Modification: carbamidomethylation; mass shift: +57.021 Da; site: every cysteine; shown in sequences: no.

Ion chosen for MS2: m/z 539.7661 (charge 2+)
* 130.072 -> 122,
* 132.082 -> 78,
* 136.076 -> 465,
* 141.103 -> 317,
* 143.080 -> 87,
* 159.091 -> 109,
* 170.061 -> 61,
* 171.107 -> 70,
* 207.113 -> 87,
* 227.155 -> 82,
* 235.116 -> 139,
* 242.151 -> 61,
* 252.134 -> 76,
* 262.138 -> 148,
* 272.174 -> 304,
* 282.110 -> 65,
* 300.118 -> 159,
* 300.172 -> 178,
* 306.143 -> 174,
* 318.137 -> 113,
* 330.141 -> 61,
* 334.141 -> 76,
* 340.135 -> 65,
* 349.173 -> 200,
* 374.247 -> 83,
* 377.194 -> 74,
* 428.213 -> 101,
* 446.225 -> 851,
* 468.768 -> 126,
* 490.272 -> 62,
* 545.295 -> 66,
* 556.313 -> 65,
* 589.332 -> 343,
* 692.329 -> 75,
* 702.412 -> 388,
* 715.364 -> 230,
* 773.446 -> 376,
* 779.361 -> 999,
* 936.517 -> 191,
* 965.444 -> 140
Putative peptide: LWSM(ox)VPSDK - 99%
Modified residues: oxidation on M4; Elemental formula: C48H75N11O15S; Share of listed intensity explained: 49%; Order taken from the database: D8-K9
Explained peaks: 159.091 -> W immonium, 262.138 -> y2, 272.174 -> a2, 282.110 -> internal PSD-18, 300.118 -> internal PSD, 300.172 -> b2, 349.173 -> y3, 428.213 -> y4-18, 446.225 -> y4, 545.295 -> y5, 692.329 -> y6, 715.364 -> y7-64, 779.361 -> y7, 965.444 -> y8

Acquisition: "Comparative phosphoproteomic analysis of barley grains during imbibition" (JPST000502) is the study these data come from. The study asks how after-ripening, which reduces grain dormancy, changes phosphosignaling in barley embryos during water imbibition. Freshly harvested and after-ripened half-grains were imbibed for 0, 1, 3 and 10 h, and the phosphoproteomes of the dissected embryos were compared. Recorded for this sample: organism: Hordeum vulgare; strain: Golden Promise; material: embryo; extract: phosphopeptide enrichment (HAMMOC, titania). Digestion of the proteins employed trypsin. Acquisition instrument: TripleTOF 5600.